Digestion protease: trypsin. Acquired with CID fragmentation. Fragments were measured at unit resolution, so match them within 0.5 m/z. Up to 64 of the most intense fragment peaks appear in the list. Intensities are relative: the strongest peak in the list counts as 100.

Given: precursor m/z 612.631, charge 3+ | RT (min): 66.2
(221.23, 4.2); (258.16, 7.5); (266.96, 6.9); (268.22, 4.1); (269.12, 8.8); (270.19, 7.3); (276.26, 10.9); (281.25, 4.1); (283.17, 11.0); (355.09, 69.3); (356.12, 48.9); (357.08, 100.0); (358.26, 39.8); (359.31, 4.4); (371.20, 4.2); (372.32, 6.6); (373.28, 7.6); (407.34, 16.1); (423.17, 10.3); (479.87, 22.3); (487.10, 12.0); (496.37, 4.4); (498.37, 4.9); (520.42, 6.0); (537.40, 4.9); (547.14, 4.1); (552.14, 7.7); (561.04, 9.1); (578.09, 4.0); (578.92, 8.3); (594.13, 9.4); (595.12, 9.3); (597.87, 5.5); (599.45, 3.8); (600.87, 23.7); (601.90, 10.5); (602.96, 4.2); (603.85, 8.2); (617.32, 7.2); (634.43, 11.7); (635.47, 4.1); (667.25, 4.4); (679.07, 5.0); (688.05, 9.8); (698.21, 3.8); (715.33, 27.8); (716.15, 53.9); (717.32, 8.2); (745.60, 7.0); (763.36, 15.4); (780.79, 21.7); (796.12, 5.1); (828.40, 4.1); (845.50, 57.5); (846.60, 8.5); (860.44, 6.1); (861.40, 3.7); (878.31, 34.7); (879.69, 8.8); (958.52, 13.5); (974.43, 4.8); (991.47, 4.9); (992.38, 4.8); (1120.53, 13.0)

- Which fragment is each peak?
  y2 276.26
y3 407.34
y4 520.42
y5 634.43
y6 763.36
y7 878.31
y8 991.47
y8^2+ 496.37
y9 1120.53
y9^2+ 561.04
b7^2+ 423.17
b8 958.52
b8^2+ 479.87
b9^2+ 537.40
b12^2+ 715.33
b13^2+ 780.79
y2-H2O 258.16
y7-H2O 860.44
b7 or b14^2+ 845.50
y5 isotope 635.47

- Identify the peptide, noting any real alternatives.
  {"M[Oxidation]VEQIVELDENLMEK": 0.99}

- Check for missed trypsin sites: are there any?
  Missed sites: 0.

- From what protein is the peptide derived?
  Elongation factor G (fusA, A0A1M5ZRX4, Butyrivibrio fibrisolvens), residues 227 to 241.

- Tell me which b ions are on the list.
  b7, b8, b9, b12 and b13.